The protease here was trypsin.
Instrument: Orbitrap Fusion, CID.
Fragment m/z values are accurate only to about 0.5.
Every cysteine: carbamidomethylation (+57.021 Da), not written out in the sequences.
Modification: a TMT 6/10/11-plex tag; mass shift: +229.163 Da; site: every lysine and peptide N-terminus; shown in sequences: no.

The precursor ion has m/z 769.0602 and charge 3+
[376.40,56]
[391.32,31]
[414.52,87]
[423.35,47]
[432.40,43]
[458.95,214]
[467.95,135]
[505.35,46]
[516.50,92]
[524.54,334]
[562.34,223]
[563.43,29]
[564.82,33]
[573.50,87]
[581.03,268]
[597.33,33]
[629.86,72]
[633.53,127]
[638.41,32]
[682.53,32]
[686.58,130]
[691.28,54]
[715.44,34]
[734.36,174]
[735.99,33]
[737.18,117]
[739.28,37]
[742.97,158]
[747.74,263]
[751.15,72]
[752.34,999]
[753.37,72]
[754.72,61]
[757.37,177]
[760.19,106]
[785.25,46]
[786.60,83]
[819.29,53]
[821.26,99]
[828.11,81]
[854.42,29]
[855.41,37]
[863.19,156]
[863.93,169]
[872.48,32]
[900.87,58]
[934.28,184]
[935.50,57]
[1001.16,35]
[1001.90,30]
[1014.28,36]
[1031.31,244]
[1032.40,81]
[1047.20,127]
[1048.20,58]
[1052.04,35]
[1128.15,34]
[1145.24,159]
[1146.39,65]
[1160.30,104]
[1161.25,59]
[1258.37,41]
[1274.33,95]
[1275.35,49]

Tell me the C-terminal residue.
Arginine (R).

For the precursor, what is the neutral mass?
It comes to 2304.159 Da, via (m/z − 1.00728) × 3.

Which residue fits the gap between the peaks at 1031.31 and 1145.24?
Taking the difference yields 113.93, in agreement with asparagine (N), residue mass 114.04.

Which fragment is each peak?
821.26 -> y8 | 1031.31 -> y10 +PL | 516.50 -> y10++ | 1145.24 -> y11 +N | 573.50 -> y11++ | 1258.37 -> y12 +I | 629.86 -> y12++ | 863.19 -> b6 | 1047.20 -> b8 +AI | 1160.30 -> b9 +I | 1274.33 -> b10 +N | 742.97 -> b12++ +PL | 786.60 -> b13++ +S | 872.48 -> b15++ +TA | 900.87 -> b16++ +G | 524.54 -> b8++ or b13+++ | 686.58 -> y13++ or b11++ | 934.28 -> y9 or b7 | 1032.40 -> y10 isotope | 1048.20 -> b8 isotope | 1146.39 -> y11 isotope | 1161.25 -> b9 isotope | 1275.35 -> b10 isotope

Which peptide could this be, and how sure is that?
TTPCSSAIINPLSTAGNSER
Confidence: 99%
Alternative assignments: n/a

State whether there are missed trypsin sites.
None were missed.